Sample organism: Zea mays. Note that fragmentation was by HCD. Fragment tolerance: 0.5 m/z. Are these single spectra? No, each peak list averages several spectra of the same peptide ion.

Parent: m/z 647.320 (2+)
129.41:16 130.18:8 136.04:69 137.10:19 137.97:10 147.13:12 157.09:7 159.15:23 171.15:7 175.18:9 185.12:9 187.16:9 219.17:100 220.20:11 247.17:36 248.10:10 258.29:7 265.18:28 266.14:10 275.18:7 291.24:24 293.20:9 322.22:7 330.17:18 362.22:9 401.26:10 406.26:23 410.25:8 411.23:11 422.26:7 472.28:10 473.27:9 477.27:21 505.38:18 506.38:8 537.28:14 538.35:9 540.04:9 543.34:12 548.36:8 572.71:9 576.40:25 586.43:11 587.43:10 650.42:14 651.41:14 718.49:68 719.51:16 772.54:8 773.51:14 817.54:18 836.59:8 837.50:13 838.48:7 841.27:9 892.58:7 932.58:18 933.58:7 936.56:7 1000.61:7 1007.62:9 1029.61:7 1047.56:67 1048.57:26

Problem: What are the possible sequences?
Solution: FVDDVAAAVDGSK
Est. probability: 0.99
Alternatives: none close

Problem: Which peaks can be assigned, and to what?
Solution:
a2	219.17
y8	718.49
y11	1047.56
b2	247.17
y11 M+1	1048.57
b5 or y6	576.40
y3	291.24
y4	406.26
b4	477.27
y9	817.54
y5	505.38
y10	932.58
y8 M+1	719.51
y1	147.13
b3	362.22
a5	548.36
b8-NH3	772.54
y10 M+1	933.58
y11-H2O	1029.61

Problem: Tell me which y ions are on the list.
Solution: y1, y3, y4, y5, y8, y9, y10 and y11.

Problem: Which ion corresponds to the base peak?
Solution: The annotation at m/z 219.17 is a2, which stands for the first 2 residues (FV), charge 1+, minus CO.

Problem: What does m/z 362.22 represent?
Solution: m/z 362.22 is b3: the first 3 residues (FVD), charge 1+.